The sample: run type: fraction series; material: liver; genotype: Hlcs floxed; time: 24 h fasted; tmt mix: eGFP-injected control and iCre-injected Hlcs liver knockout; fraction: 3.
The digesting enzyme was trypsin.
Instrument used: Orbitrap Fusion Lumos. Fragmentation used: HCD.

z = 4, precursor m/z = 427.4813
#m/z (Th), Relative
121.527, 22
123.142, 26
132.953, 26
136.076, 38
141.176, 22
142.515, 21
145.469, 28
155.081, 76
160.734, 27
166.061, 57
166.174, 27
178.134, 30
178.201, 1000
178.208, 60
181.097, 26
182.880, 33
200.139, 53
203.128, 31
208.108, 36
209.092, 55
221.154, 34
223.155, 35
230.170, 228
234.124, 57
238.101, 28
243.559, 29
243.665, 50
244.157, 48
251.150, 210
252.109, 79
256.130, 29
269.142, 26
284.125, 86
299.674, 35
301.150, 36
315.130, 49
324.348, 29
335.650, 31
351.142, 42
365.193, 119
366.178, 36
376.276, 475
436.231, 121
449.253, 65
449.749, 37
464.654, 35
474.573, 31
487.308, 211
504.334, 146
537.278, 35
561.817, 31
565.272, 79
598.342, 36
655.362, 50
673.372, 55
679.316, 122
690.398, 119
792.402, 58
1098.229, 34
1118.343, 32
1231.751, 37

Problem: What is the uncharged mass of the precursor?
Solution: In daltons, 1705.896, from (m/z − 1.00728) × 4.

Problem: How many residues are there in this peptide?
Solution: 13 residues long.

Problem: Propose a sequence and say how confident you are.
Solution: {"IHNAENIQPGEQK(tmt)": "high"}

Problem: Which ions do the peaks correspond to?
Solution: a2 (223.16), cleaved tag (230.17), y2-NH3^2 (244.16), b2 (251.15), int. PGE (284.13), int. NAE (315.13), b3 (365.19), y1 (376.28), b4 (436.23), y6-H2O^2 (449.25), y6-NH3^2 (449.75), y2-NH3 (487.31), y2 (504.33), a5 (537.28), b5 (565.27), y4-NH3 (673.37), b6 (679.32), y4 (690.40), b7 (792.40)

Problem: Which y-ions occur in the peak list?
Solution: y1, y2 and y4.